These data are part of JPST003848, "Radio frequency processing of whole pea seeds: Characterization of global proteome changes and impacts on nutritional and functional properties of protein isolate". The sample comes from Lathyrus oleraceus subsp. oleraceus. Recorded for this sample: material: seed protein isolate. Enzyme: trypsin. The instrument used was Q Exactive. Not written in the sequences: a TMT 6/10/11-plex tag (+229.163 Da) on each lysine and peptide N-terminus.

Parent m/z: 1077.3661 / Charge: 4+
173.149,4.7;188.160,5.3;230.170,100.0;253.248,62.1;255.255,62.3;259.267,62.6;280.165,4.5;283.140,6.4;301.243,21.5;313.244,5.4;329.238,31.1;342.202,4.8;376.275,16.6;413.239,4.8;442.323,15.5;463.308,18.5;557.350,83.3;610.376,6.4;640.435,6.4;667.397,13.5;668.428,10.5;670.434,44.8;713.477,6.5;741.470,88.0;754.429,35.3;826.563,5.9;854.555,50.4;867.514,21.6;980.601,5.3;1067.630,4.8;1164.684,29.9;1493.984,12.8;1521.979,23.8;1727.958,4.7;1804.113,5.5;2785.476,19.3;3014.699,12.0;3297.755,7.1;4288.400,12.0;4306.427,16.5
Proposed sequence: unidentified